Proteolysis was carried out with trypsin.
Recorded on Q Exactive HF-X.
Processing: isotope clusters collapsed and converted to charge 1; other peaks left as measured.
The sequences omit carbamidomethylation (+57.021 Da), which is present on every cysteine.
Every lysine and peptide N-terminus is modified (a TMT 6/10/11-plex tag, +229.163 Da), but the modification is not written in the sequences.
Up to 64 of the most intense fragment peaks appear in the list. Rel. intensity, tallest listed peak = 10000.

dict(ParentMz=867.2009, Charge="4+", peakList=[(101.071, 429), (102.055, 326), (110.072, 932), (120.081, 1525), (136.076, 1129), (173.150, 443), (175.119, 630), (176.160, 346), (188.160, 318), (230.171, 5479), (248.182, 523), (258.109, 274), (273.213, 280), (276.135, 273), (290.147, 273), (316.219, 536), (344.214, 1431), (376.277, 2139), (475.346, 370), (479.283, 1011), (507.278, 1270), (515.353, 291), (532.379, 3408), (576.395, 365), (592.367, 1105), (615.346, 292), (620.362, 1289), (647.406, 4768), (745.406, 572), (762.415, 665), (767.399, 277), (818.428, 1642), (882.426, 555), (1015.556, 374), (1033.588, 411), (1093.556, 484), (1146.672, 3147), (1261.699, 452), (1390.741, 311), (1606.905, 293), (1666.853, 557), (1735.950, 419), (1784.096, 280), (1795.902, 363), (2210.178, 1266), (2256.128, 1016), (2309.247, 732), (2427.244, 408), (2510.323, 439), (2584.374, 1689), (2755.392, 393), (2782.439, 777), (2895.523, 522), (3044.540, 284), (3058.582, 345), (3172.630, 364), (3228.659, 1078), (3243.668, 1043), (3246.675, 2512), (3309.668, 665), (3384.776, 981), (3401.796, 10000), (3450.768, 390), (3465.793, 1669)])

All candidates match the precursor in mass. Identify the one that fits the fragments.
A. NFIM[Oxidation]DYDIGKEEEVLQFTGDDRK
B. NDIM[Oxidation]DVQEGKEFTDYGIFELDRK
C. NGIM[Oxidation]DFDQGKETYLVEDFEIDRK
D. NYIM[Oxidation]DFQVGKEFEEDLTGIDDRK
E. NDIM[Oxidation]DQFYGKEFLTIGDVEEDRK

D

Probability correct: 99%
Ions assigned: 376.28 (y1), 532.38 (y2), 647.41 (y3), 1033.59 (y7), 1146.67 (y8), 1261.70 (y9), 1390.74 (y10), 1666.85 (y12), 1795.90 (y13), 2210.18 (y15), 2309.25 (y16), 2584.37 (y18), 344.21 (b1), 507.28 (b2), 620.36 (b3), 767.40 (b4), 882.43 (b5), 515.35 (y2-NH3), 745.41 (y4-NH3), 2782.44 (y20-CH4SO), 2895.52 (y21-CH4SO), 3058.58 (y22-CH4SO), 818.43 (b5-CH4SO), 1093.56 (b7-CH4SO), 1606.91 (b10-CH4SO), 1735.95 (b11-CH4SO), 2256.13 (b15-CH4SO), 2755.39 (b20-CH4SO), 316.22 (a1), 479.28 (a2), 592.37 (a3), 3465.79 (p), 276.14 (internal FQ), 101.07 (immonium Q), 102.06 (immonium E), 120.08 (immonium F), 136.08 (immonium Y), 230.17 (whole tag)